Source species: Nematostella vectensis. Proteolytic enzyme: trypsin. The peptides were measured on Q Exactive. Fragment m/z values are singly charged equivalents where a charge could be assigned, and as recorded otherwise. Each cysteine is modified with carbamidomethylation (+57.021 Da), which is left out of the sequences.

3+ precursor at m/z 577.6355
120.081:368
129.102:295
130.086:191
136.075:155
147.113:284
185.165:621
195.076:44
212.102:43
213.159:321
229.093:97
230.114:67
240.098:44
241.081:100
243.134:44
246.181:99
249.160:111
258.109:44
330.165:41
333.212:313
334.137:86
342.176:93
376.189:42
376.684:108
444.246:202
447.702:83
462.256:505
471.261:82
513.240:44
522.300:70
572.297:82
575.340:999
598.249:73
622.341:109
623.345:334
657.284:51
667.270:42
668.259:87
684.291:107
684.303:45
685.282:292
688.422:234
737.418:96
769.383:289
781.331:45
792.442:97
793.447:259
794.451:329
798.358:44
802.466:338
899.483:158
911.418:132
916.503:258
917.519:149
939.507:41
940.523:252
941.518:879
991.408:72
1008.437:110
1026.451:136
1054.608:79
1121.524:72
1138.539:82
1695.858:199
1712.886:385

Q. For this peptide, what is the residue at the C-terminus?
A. K, lysine.

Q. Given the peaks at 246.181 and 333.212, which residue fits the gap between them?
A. A difference of 87.031 is observed; it matches serine (S), residue mass 87.032.

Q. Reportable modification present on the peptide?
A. No modifications to list.

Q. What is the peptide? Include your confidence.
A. QEDKNSLNNLIESVK
How sure: 0.99
Could also be: none in contention

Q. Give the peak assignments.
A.
* 147.113 = y1
* 246.181 = y2
* 333.212 = y3
* 462.256 = y4
* 575.340 = y5
* 688.422 = y6
* 802.466 = y7
* 916.503 = y8
* 258.109 = b2
* 129.102 = y1-H2O
* 130.086 = y1-NH3
* 444.246 = y4-H2O
* 899.483 = y8-NH3
* 240.098 = b2-H2O
* 241.081 = b2-NH3
* 598.249 = b5-NH3
* 684.291 = b6-H2O
* 685.282 = b6-NH3
* 798.358 = b7-NH3
* 911.418 = b8-H2O
* 1026.451 = b9-NH3
* 513.240 = b9-H2O^2
* 1138.539 = b10-H2O
* 230.114 = a2
* 229.093 = internal NN
* 243.134 = internal IE
* 330.165 = internal IES
* 342.176 = internal LNN

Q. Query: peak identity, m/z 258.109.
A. The signal at m/z 258.109 corresponds to b2, namely the first 2 residues (QE), charge 1+.